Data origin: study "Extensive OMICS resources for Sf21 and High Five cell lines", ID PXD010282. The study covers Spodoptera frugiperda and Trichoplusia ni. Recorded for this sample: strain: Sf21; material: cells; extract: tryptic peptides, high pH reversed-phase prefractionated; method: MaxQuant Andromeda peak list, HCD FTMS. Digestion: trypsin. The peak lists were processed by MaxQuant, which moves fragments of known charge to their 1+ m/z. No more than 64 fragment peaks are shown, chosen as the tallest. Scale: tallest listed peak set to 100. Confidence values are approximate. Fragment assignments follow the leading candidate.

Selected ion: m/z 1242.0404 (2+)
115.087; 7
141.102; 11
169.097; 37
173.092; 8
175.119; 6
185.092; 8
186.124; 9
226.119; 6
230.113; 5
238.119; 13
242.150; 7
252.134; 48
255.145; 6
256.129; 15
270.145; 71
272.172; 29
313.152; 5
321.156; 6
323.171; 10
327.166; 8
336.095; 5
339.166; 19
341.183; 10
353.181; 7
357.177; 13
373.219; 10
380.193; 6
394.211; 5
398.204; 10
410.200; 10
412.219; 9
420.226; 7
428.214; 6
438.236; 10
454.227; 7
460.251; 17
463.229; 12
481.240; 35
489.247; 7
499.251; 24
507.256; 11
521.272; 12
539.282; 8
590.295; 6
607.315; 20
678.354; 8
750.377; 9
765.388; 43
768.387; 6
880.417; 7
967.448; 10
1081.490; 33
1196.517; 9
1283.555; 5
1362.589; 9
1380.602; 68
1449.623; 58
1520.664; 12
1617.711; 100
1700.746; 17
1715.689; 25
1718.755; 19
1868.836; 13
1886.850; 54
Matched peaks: 175.12 y1 +R | 272.17 y2 +P | 373.22 y3 +T | 460.25 y4 +S | 607.32 y5 +F | 678.35 y6 +A | 765.39 y7 +S | 880.42 y8 +D | 967.45 y9 +S | 1081.49 y10 +N | 1196.52 y11 +D | 1283.56 y12 +S | 1380.60 y13 +P | 1715.69 y16 +PAS(ph) | 230.11 b3 +AAS | 327.17 b4 +P | 398.20 b5 +A | 499.25 b6 +T | 768.39 b9 +PAT | 255.15 y2-NH3 | 590.30 y5-NH3 | 1362.59 y13-H2O | 1449.62 y14-H3PO4 | 1520.66 y15-H3PO4 | 1617.71 y16-H3PO4 | 1718.76 y17-H3PO4 | 1886.85 y19-H3PO4 | 380.19 b5-H2O | 481.24 b6-H2O | 750.38 b9-H2O | 115.09 a2 | 141.10 int. PA-CO | 169.10 int. PA | 173.09 int. AT | 185.09 int. SP | 238.12 int. ASP-H2O | 252.13 int. PAT-H2O | 256.13 int. ASP | 270.15 int. PAT | 336.10 int. PAS(ph) | 341.18 int. ATPA | 357.18 int. SPAT | 438.24 int. PATPA | 539.28 int. PATPAT
Possible sequences:
- AASPATPATPAS(ph)PSDNSDSAFSTPR (near certain)
Modifications: phosphorylation on S12
Formula: C100H156N29O43P
Calculated mass: 2482.0649 Da
Share of listed intensity explained: 83%
Bonds covered: 18 of 24
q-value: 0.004
Order not shown by the fragments: A1-S3, P7-T9, P10-S12